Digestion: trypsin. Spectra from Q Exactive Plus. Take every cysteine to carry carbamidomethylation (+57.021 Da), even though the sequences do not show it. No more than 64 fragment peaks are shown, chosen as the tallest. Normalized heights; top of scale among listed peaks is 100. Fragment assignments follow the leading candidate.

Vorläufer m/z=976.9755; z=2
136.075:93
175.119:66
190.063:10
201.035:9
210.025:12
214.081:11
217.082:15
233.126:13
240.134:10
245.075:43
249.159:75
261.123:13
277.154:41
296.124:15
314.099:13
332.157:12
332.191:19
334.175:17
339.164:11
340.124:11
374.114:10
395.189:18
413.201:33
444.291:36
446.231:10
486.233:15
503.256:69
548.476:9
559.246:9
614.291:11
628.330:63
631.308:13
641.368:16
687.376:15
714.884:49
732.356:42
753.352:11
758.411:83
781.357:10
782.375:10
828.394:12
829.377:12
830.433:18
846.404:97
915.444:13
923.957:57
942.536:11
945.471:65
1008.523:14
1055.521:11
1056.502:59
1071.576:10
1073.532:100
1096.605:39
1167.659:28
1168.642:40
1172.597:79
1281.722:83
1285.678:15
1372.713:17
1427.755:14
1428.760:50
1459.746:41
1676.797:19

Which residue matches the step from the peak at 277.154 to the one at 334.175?
A residue mass of 57.021, that of glycine (G), matches the observed gap of 57.021.

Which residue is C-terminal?
K = lysine.

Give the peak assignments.
y3 = 332.19; y4 = 446.23; y5 = 503.26; y6 = 631.31; y7 = 732.36; y8 = 846.40; y9 = 945.47; y10 = 1073.53; y11 = 1172.60; y12 = 1285.68; y13 = 1372.71; y14 = 1459.75; y16 = 1676.80; b2 = 277.15; b3 = 334.18; b7 = 781.36; y5-NH3 = 486.23; y6-NH3 = 614.29; y8-H2O = 828.39; y8-NH3 = 829.38; y10-H2O = 1055.52; y10-NH3 = 1056.50; a2 = 249.16; immonium Y = 136.08

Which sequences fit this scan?
* YLGCSSLVQVNTQGNGQK, probability 99%

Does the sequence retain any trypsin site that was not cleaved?
The peptide contains none.

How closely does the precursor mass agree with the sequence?
The calculated m/z equals 976.9784; accordingly, the error equals -2.9 ppm.